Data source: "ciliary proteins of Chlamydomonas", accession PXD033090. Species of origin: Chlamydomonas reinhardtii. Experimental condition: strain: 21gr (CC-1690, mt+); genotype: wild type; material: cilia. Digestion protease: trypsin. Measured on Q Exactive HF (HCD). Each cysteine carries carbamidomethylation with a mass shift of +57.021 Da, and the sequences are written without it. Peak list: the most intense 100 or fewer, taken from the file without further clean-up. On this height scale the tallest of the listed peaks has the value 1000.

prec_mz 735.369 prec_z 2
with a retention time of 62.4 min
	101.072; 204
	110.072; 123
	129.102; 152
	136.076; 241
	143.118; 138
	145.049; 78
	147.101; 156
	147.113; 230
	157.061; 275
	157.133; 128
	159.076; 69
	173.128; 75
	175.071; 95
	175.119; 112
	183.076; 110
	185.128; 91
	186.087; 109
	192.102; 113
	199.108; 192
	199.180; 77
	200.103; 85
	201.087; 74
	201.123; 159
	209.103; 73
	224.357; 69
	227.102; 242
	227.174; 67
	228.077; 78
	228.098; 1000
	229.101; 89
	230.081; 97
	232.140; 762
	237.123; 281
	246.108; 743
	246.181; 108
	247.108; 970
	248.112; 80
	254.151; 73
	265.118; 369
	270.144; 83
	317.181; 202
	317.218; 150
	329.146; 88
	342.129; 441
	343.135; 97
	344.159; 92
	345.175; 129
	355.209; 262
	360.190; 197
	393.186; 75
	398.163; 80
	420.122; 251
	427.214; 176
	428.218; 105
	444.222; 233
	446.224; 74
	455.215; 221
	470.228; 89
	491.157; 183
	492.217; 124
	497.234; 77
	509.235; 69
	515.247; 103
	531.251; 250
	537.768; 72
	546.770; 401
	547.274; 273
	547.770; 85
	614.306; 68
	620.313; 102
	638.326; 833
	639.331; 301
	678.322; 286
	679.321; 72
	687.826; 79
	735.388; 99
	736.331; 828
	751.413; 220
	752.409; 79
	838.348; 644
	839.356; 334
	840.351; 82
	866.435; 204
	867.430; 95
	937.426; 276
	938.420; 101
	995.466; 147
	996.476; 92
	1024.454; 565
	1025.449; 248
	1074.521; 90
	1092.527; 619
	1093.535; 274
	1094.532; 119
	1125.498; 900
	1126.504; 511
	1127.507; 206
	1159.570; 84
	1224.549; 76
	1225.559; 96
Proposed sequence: YTLPEDIPADHAK
Est. probability: 99%
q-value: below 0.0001
Observed mass: 1468.723 Da
Residues whose order the peaks leave open: Y1-T2, P8-A9, H11-A12
Peak assignments: [(110.072, "Imm-H"), (129.102, "y_1-H2O"), (136.076, "Imm-Y"), (147.113, "y_1"), (201.123, "y_2-NH3"), (237.123, "a_2"), (247.108, "b_2-H2O"), (248.112, "b_2-H2O M+1"), (265.118, "b_2"), (342.129, "internal-PED"), (343.135, "internal-PED M+1"), (355.209, "y_3"), (360.190, "b_3-H2O"), (455.215, "internal-LPED"), (470.228, "y_4"), (492.217, "internal-PADHA"), (537.768, "y_10-H2O^2+"), (546.770, "y_10^2+"), (547.274, "y_10^2+ M+1"), (620.313, "y_6-H2O"), (638.326, "y_6"), (639.331, "y_6 M+1"), (751.413, "y_7"), (866.435, "y_8"), (995.466, "y_9"), (996.476, "y_9 M+1"), (1074.521, "y_10-H2O"), (1092.527, "y_10"), (1093.535, "y_10 M+1"), (1094.532, "y_10 M+2")]